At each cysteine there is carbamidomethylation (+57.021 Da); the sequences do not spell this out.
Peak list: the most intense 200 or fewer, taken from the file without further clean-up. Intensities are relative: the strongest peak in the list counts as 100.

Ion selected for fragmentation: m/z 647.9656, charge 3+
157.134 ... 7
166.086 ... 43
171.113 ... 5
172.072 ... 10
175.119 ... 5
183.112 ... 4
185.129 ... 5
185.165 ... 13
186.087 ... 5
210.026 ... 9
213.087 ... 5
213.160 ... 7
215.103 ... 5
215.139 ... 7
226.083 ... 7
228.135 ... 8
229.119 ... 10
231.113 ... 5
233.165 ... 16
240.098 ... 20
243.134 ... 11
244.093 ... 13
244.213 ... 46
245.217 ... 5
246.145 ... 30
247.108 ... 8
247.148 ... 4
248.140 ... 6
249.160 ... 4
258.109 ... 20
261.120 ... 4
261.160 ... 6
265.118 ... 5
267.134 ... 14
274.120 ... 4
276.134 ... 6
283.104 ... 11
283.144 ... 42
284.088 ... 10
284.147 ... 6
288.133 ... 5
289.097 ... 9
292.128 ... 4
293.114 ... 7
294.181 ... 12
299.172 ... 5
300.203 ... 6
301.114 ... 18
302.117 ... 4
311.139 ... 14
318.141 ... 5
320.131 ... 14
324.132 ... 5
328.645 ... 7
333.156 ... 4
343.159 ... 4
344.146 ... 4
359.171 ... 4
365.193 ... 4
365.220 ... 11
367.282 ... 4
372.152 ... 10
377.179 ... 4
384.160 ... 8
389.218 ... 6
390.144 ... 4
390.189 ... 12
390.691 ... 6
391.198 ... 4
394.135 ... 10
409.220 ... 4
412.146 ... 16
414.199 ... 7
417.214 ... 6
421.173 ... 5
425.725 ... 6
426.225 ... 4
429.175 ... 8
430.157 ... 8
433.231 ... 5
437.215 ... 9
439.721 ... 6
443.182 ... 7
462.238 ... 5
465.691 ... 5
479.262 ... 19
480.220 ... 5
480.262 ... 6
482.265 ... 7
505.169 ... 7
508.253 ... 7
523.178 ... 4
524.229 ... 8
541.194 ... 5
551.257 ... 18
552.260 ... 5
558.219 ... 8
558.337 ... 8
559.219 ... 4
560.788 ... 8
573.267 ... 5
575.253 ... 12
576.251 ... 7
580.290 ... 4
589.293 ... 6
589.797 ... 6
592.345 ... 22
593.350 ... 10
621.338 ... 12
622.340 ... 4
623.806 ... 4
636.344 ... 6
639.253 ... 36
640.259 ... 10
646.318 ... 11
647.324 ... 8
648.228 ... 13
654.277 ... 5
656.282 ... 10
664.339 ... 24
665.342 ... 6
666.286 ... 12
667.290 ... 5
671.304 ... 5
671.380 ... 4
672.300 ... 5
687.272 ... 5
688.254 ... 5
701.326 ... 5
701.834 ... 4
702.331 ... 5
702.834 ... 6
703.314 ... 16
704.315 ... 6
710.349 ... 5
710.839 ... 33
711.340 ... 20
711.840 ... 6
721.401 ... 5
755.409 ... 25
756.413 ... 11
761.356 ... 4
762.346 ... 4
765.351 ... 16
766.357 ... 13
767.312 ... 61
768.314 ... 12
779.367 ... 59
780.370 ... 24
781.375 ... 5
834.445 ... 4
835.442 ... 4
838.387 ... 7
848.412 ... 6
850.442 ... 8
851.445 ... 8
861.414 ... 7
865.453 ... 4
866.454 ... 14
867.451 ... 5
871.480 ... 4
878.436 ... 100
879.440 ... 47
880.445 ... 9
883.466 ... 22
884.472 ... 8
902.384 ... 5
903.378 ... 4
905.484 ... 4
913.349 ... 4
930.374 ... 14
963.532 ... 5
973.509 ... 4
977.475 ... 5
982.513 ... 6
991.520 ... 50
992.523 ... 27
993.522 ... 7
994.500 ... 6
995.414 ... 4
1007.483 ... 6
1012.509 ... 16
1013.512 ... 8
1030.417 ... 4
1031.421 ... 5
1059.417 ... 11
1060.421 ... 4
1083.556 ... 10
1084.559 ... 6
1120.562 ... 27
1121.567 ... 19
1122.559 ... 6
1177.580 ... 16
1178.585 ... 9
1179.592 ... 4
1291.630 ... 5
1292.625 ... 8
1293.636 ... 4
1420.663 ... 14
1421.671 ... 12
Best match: M[Oxidation]RGYDQYEQYLNAFK
Conf.: firm, 99%
Next best: -
PTMs: oxidation on M1; Theoretical neutral mass: 1940.8727 Da; Mass error: +1.2 ppm; Bond coverage: 10 of 14; Order not shown by the fragments: M1-Y4, F14-K15
Peak assignments:
  183.112 y3(2+)
  294.181 y2
  299.172 internal LNA
  320.131 b5(2+)
  333.156 internal NAF
  343.159 b3-H2O
  365.220 y3
  384.160 b6(2+)
  391.198 internal YLN
  421.173 internal QYE
  462.238 y4-NH3
  465.691 b7(2+)
  479.262 y4
  480.262 y4 isotope
  524.229 b4
  575.253 b5-CH4SO
  576.251 b5-CH4SO isotope
  592.345 y5
  593.350 y5 isotope
  639.253 b5
  640.259 b5 isotope
  701.326 y11-NH3(2+)
  701.834 y11-NH3(2+) isotope
  702.331 y11-NH3(2+) 2nd isotope
  702.834 y11-NH3(2+) 3rd isotope
  703.314 b6-CH4SO
  704.315 b6-CH4SO isotope
  755.409 y6
  756.413 y6 isotope
  767.312 b6
  768.314 b6 isotope
  883.466 y7
  884.472 y7 isotope
  902.384 a7
  913.349 b7-NH3
  930.374 b7
  994.500 y8-H2O
  1012.509 y8
  1013.512 y8 isotope
  1031.421 a8
  1059.417 b8
  1060.421 b8 isotope
Likely also present: LVTNFYGVLNR [z=2] - y1 175.119, b2 213.160, y5 558.337, y6 721.401, y8 982.513, y9 1083.556

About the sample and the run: The biological material was derived from Entamoeba histolytica HM-1:IMSS. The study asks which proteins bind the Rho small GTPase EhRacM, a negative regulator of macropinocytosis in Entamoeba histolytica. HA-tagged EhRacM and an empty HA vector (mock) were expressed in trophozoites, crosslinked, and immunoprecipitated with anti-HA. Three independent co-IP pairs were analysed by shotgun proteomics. Recorded for this sample: strain: HM-1:IMSS; material: trophozoites; genotype: HA-EhRacM overexpression; treatment: DSP crosslinking; medium: BIS medium; extract: anti-HA co-immunoprecipitation eluate. Proteolytic enzyme: trypsin. The data come from Orbitrap Fusion Lumos.